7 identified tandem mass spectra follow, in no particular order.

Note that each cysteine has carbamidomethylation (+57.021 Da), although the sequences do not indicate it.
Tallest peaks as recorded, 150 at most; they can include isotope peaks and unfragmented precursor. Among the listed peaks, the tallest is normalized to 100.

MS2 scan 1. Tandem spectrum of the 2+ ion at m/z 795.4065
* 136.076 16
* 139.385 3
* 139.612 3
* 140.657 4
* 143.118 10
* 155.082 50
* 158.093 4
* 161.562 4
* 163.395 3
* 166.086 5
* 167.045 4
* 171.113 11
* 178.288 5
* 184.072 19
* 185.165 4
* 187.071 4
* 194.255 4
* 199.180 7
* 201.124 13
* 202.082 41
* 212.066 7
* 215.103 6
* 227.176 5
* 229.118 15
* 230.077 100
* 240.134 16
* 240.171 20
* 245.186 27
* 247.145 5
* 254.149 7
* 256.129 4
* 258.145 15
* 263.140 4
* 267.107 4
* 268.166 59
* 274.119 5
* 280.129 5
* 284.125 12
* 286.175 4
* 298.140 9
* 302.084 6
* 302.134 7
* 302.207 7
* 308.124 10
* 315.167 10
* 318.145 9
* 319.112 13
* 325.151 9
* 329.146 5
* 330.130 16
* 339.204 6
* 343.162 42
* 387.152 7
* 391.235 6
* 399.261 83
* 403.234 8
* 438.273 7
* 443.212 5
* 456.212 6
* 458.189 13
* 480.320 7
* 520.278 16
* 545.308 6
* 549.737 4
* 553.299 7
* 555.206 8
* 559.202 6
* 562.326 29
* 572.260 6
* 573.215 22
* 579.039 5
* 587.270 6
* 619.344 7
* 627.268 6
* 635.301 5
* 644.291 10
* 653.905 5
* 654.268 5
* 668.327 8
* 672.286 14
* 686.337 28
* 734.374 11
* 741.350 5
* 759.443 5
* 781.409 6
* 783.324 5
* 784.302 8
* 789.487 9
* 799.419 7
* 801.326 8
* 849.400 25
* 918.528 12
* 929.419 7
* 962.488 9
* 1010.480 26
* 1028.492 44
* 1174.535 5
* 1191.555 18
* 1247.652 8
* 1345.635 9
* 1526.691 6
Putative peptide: NDIDDVEKVYPGLL - almost certain, 99%
Mods: none; Theoretical neutral mass: 1588.7985 Da; Neutral mass: 1588.798 Da
Ion assignments: y(2) (245.19); y(3) (302.21); y(4) (399.26); y(5) (562.33); y(7) (789.49); y(8) (918.53); y(11) (1247.65); b(2) (230.08); b(3) (343.16); b(4) (458.19); b(5) (573.22); b(6) (672.29); b(7) (801.33); b(8) (929.42); b(9) (1028.49); b(10) (1191.56); b(12) (1345.64); y(2)-18 (227.18); b(2)-18 (212.07); b(3)-18 (325.15); b(5)-18 (555.21); b(6)-18 (654.27); b(7)-18 (783.32); b(7)-17 (784.30); b(8)-18(2+) (456.21); b(9)-18 (1010.48); b(10)-17 (1174.54); b(10)-18(2+) (587.27); a(2) (202.08); a(3) (315.17); a(6) (644.29); int GL-28 (143.12); int PG (155.08); int GL (171.11); int DI-28 (201.12); int DV (215.10); int DI (229.12); int EK-18 (240.13); int EK (258.15); int VY (263.14); int PGL (268.17); int YPG (318.15); int DDV (330.13); int KVY (391.24); int IDDV (443.21); int EKVY (520.28); imm. Y (136.08)

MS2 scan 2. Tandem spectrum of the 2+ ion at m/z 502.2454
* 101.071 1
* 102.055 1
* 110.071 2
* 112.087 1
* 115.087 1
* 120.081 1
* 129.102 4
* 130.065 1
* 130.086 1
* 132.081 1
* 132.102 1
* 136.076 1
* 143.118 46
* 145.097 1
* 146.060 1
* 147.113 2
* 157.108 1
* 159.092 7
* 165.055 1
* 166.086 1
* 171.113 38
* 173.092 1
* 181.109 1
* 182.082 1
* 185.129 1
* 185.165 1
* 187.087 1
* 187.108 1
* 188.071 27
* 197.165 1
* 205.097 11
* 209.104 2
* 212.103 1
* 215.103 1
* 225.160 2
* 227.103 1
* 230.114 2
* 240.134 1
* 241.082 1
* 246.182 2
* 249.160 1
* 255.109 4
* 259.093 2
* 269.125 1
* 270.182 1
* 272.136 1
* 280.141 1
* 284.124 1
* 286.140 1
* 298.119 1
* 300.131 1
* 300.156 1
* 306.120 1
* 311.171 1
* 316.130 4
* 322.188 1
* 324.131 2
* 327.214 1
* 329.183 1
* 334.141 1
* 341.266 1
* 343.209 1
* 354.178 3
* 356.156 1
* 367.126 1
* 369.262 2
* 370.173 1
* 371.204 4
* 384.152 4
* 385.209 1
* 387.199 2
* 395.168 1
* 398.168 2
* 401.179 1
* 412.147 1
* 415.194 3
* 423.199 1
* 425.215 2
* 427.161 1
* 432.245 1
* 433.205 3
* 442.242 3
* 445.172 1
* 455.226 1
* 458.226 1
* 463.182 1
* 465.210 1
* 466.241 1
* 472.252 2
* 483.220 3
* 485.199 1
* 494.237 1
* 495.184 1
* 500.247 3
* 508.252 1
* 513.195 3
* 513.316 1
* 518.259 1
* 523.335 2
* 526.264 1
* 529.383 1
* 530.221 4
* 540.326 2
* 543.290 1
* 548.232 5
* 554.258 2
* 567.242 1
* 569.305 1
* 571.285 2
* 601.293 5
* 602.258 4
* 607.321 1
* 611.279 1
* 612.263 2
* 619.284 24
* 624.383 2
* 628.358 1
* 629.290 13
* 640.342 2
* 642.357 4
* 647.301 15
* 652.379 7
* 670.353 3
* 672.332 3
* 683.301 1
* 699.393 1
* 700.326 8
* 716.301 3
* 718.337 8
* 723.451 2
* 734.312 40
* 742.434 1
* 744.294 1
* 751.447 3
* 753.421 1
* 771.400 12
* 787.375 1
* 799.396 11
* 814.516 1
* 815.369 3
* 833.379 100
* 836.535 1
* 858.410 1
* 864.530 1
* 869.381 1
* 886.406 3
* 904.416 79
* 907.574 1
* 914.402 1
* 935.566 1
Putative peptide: VAVDREEW - almost certain, 99%
Mods: none; Theoretical neutral mass: 1002.4771 Da; Neutral mass: 1002.476 Da
Ion assignments: y(1) (205.10); y(2) (334.14); y(3) (463.18); y(4) (619.28); y(5) (734.31); y(6) (833.38); y(7) (904.42); b(2) (171.11); b(3) (270.18); b(4) (385.21); b(6) (670.35); b(7) (799.40); y(1)-18 (187.09); y(2)-18 (316.13); y(3)-18 (445.17); y(4)-17 (602.26); y(5)-18 (716.30); y(6)-18 (815.37); y(7)-18 (886.41); a(2) (143.12); a(6) (642.36); a(7) (771.40); int VD-28 (187.11); int VD (215.10); int EE-18 (241.08); int EE (259.09); int DR (272.14); int AVD (286.14); int VDR (371.20); int DRE (401.18); int REE (415.19); int AVDR (442.24); int VDRE (500.25); int DREE (530.22); imm. E (102.06); imm. R-17 (112.09); imm. W (159.09)

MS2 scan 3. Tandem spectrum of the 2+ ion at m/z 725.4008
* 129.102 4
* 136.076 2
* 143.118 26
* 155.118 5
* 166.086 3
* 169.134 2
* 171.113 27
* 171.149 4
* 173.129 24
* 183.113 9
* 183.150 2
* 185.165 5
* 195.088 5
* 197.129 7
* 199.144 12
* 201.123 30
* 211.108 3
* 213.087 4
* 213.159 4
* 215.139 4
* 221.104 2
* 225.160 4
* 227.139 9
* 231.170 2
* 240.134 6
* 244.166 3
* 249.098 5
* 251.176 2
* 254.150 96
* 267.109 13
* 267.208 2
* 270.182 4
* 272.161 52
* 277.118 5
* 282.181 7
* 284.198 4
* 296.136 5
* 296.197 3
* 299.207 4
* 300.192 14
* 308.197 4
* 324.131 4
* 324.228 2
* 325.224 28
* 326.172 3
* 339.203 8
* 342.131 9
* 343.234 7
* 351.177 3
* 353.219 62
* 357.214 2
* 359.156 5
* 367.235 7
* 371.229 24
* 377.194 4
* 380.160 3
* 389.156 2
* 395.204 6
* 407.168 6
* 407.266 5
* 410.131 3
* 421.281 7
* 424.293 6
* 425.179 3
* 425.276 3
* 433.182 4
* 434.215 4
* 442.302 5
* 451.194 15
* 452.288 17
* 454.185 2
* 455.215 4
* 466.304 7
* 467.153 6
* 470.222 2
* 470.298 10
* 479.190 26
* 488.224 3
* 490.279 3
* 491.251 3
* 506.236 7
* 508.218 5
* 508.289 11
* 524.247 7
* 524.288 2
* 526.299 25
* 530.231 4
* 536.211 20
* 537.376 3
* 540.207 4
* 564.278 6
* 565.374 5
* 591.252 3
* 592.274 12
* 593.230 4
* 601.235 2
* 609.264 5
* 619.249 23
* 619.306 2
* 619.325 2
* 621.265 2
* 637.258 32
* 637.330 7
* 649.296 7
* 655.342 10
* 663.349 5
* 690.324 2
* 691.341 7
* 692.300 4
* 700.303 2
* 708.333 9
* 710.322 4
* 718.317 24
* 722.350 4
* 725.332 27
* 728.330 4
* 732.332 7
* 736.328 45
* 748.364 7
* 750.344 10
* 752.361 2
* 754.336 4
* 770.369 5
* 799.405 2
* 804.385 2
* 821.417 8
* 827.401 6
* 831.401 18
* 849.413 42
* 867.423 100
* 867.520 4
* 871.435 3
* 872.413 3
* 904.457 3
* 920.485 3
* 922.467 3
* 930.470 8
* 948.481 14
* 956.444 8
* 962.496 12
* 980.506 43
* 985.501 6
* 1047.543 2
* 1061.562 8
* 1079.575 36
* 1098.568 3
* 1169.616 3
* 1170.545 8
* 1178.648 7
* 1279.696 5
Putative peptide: GLTVVLPDEHGTVL - almost certain, 99%
Mods: none; Theoretical neutral mass: 1448.7875 Da; Neutral mass: 1448.787 Da
Ion assignments: y(2) (231.17); y(5) (526.30); y(6) (655.34); y(7) (770.37); y(8) (867.42); y(8)(2+) (434.22); y(9) (980.51); y(10) (1079.58); y(11) (1178.65); y(12) (1279.70); b(2) (171.11); b(3) (272.16); b(4) (371.23); b(5) (470.30); b(10) (1061.56); y(2)-18 (213.16); y(5)-18 (508.29); y(6)-18 (637.33); y(7)-18 (752.36); y(8)-18 (849.41); y(9)-18 (962.50); b(3)-18 (254.15); b(4)-18 (353.22); b(5)-18 (452.29); b(6)-18 (565.37); a(2) (143.12); a(3) (244.17); a(4) (343.23); a(5) (442.30); int VV-28 (171.15); int TV-28 (173.13); int TV-18 (183.11); int HG (195.09); int LT-18 (197.13); int VV (199.14); int TV (201.12); int PD (213.09); int LT (215.14); int EH-18 (249.10); int EH (267.11); int TVV-18 (282.18); int HGT (296.14); int TVV (300.19); int EHG (324.13); int LPD (326.17); int PDE (342.13); int HGTV (395.20); int EHGT (425.18); int LPDE (455.22); int PDEH (479.19); int PDEHG (536.21); int PDEHGT (637.26)

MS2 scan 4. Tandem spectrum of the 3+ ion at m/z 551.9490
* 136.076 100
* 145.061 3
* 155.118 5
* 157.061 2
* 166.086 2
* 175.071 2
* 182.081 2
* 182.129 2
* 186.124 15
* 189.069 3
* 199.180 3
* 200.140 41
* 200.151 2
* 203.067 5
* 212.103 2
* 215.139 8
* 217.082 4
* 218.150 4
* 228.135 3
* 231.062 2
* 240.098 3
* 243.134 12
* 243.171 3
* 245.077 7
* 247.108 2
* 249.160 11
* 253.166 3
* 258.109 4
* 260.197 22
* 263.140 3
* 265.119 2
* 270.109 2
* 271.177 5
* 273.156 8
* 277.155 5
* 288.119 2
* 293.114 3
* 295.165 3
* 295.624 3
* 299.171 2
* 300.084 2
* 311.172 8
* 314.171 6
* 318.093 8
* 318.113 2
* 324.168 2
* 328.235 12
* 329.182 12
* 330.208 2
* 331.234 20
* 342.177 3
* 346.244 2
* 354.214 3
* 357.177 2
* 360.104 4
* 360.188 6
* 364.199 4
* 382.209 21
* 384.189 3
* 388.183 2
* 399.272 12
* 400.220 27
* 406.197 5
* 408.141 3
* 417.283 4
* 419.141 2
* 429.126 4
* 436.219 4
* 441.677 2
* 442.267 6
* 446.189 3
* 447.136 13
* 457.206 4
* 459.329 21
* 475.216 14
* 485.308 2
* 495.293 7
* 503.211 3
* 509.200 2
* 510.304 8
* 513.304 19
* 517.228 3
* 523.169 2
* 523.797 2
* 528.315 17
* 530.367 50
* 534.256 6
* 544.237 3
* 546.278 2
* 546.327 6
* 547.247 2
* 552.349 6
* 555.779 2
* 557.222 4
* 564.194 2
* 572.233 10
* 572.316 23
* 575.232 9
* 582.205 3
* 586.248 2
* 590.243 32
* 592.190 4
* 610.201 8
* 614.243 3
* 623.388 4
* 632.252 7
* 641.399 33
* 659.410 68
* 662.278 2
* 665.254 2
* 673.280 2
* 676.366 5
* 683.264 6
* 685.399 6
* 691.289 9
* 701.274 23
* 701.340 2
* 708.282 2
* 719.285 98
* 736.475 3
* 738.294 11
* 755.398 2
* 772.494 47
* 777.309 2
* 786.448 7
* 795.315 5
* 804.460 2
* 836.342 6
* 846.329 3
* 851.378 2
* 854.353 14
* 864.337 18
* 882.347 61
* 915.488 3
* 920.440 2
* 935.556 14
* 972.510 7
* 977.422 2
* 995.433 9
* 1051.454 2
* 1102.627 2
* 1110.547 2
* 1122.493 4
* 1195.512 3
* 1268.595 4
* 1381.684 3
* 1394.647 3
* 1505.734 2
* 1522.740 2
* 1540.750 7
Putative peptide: SGKSDDEYLEAKAKL - almost certain, 99%
Mods: none; Theoretical neutral mass: 1652.8257 Da; Neutral mass: 1652.825 Da
Ion assignments: y(2) (260.20); y(3) (331.23); y(4) (459.33); y(5) (530.37); y(6) (659.41); y(6)(2+) (330.21); y(7) (772.49); y(8) (935.56); y(12) (1381.68); y(13)(2+) (755.40); b(2) (145.06); b(3) (273.16); b(4) (360.19); b(5) (475.22); b(6) (590.24); b(6)(2+) (295.62); b(7) (719.29); b(8) (882.35); b(8)(2+) (441.68); b(9) (995.43); b(11) (1195.51); b(13) (1394.65); b(14) (1522.74); y(2)-17 (243.17); y(6)-18 (641.40); y(9)-18(2+) (523.80); b(4)-18 (342.18); b(5)-18 (457.21); b(6)-18 (572.23); b(7)-18 (701.27); b(8)-18 (864.34); b(9)-18 (977.42); a(7) (691.29); a(8) (854.35); prec-17(3+) (546.28); int SD-28 (175.07); int GK (186.12); int AK (200.14); int SD (203.07); int LE-28 (215.14); int DE-28 (217.08); int DD (231.06); int LE (243.13); int DE (245.08); int YL-28 (249.16); int EY-28 (265.12); int AKA (271.18); int YL (277.16); int EY (293.11); int SDD-18 (300.08); int EAK-18 (311.17); int LEA (314.17); int SDD (318.09); int KAK (328.24); int EAK (329.18); int DDE (360.10); int GKSD (388.18); int AKAK (399.27); int EAKA (400.22); int EYL (406.20); int DEY (408.14); int LEAK (442.27); int KSDD (446.19); int SDDE (447.14); int DDEY (523.17); imm. Y (136.08)

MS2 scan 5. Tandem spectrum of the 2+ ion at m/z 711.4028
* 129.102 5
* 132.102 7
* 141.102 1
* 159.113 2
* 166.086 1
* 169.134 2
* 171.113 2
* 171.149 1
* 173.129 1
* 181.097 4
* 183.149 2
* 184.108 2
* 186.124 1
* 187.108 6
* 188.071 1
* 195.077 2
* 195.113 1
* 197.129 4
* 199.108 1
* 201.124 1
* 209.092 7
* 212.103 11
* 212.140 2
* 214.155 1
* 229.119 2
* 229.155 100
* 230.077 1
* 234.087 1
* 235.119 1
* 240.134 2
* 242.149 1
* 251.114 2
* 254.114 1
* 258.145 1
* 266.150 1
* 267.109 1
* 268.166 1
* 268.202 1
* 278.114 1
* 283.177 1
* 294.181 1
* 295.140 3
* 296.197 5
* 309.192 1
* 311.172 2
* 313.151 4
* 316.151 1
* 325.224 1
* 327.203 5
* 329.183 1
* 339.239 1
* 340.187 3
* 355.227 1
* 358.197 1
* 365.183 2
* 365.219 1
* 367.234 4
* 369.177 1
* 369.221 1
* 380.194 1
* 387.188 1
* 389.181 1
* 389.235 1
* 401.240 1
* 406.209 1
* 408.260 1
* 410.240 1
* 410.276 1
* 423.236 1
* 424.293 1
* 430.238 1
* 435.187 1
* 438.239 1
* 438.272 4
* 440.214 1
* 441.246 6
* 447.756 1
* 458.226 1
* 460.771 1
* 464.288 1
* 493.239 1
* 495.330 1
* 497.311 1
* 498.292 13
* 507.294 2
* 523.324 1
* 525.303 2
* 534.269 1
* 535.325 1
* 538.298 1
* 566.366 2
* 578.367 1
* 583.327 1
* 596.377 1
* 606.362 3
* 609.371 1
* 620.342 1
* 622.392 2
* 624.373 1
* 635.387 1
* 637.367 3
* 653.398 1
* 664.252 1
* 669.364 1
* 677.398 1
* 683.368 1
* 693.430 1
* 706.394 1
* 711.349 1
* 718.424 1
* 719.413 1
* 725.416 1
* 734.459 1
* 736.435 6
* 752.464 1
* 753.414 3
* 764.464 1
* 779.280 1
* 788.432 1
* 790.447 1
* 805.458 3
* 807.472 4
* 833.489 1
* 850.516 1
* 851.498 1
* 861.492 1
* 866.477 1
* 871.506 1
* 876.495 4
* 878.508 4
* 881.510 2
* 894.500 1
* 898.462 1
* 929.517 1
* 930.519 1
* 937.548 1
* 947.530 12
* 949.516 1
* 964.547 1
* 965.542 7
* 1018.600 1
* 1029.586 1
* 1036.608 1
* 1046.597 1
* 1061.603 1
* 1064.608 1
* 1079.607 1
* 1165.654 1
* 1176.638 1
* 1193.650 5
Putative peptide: NPTKPVVAASVEPL - almost certain, 99%
Mods: none; Theoretical neutral mass: 1420.7926 Da; Neutral mass: 1420.791 Da
Ion assignments: y(1) (132.10); y(2) (229.16); y(3) (358.20); b(2) (212.10); b(3) (313.15); b(4) (441.25); b(5) (538.30); b(6) (637.37); b(7) (736.44); b(8) (807.47); b(9) (878.51); b(10) (965.54); b(11) (1064.61); b(12) (1193.65); y(3)-18 (340.19); b(2)-17 (195.08); b(3)-18 (295.14); b(4)-18 (423.24); b(6)-17 (620.34); b(7)-18 (718.42); b(7)-17 (719.41); b(8)-17 (790.45); b(10)-18 (947.53); b(11)-18 (1046.60); a(2) (184.11); a(6) (609.37); a(9) (850.52); a(10) (937.55); a(12) (1165.65); int SV-28 (159.11); int PV-28 (169.13); int VA (171.11); int PT-18 (181.10); int SV (187.11); int PV (197.13); int PT (199.11); int VE-28 (201.12); int VE (229.12); int ASV-18 (240.13); int VAA (242.15); int ASV (258.15); int PVV (296.20); int PTK-18 (309.19); int SVE (316.15); int KPV (325.22); int PTK (327.20); int VAAS (329.18); int PVVA (367.23); int ASVE (387.19); int KPVV (424.29); int PVVAA (438.27); int PTKPV (523.32); int PVVAAS (525.30); int PTKPVV (622.39)

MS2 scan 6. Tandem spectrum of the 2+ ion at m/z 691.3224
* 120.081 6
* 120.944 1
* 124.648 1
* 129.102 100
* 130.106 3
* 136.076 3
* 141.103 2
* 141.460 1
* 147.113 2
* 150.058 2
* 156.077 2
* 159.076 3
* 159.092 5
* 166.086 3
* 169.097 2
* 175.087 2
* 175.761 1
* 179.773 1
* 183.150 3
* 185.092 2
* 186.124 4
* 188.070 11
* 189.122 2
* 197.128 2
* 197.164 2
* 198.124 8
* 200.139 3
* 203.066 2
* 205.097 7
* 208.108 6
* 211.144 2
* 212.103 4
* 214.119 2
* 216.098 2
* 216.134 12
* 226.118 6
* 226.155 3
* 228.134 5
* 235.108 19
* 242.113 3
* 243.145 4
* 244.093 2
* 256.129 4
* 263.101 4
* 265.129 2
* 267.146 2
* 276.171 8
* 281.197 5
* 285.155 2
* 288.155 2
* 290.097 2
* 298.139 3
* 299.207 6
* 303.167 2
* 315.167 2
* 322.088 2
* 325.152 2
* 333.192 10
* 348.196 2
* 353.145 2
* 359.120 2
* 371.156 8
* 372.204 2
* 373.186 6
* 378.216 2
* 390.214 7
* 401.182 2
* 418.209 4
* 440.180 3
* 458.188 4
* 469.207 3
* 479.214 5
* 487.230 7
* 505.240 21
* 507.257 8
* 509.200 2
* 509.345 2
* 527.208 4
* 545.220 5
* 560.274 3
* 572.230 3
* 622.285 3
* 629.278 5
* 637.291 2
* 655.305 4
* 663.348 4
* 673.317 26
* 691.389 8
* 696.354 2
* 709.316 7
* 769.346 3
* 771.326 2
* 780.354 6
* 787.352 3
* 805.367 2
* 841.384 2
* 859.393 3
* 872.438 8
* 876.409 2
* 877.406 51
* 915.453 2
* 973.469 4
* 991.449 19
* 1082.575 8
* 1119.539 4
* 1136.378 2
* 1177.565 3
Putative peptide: DFKNPASDSSKW - almost certain, 99%
Mods: none; Theoretical neutral mass: 1380.6310 Da; Neutral mass: 1380.630 Da
Ion assignments: y(1) (205.10); y(2) (333.19); y(4) (507.26); y(5) (622.29); y(6) (709.32); y(7) (780.35); y(8) (877.41); y(9) (991.45); y(10) (1119.54); y(10)(2+) (560.27); b(2) (263.10); b(4) (505.24); y(8)-18 (859.39); b(3)-18 (373.19); b(4)-18 (487.23); a(2) (235.11); int PAS (256.13); int SSK-18 (285.16); int SDS (290.10); int SSK (303.17); int PASD (371.16); int FKN (390.21); int PASDS (458.19); int PASDSS (545.22); imm. F (120.08); imm. W (159.09)

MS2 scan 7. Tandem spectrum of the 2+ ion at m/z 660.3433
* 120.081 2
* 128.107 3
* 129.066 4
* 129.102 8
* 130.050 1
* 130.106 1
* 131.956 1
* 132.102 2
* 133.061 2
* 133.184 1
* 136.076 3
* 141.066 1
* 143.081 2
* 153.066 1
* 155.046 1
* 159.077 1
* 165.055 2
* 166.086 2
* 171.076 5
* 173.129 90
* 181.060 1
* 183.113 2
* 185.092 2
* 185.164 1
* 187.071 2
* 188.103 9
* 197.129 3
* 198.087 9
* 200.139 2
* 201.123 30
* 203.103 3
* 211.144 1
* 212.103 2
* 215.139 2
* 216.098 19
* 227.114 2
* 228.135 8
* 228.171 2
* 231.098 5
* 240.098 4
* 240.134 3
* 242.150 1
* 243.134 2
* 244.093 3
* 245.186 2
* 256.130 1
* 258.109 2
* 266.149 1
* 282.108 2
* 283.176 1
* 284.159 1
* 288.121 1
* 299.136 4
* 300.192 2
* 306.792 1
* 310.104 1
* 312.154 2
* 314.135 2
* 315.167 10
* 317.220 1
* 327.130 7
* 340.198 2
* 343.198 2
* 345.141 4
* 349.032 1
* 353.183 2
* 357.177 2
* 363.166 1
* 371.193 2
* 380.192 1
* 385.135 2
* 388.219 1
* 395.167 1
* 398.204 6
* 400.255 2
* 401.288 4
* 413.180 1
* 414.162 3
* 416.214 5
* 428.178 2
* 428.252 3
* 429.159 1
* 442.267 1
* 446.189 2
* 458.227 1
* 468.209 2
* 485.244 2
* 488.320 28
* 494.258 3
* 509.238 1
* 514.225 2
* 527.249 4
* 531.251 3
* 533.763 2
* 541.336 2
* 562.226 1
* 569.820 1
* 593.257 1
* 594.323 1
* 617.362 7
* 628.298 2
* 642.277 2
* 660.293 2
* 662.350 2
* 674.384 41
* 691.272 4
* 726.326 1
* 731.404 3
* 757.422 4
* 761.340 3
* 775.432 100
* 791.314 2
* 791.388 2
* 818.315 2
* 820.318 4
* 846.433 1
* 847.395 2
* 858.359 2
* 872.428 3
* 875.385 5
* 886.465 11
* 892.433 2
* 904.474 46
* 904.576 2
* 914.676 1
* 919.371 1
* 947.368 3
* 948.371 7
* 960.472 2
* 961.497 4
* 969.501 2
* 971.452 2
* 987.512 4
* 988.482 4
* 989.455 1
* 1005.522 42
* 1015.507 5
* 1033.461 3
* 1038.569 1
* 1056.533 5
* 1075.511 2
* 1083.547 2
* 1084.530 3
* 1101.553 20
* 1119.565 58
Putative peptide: SINTETGESRLL - almost certain, 99%
Mods: none; Theoretical neutral mass: 1318.6729 Da; Neutral mass: 1318.672 Da
Ion assignments: y(1) (132.10); y(2) (245.19); y(3) (401.29); y(4) (488.32); y(5) (617.36); y(6) (674.38); y(7) (775.43); y(7)(2+) (388.22); y(8) (904.47); y(9) (1005.52); y(10) (1119.57); b(2) (201.12); b(3) (315.17); b(4) (416.21); b(10) (1075.51); y(7)-18 (757.42); y(8)-18 (886.47); y(9)-18 (987.51); y(9)-18(2+) (494.26); y(10)-18 (1101.55); b(2)-18 (183.11); b(4)-18 (398.20); b(5)-18 (527.25); b(6)-18 (628.30); a(2) (173.13); int TG-18 (141.07); int TG (159.08); int GE (187.07); int NT-28 (188.10); int NT-18 (198.09); int IN-28 (200.14); int TE-28 (203.10); int NT (216.10); int IN (228.14); int TE (231.10); int ETG (288.12); int NTE-18 (327.13); int NTE (345.14); int NTET (446.19); int INTE (458.23)

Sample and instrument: Derived from Caenorhabditis elegans. Proteolytic enzyme: chymotrypsin.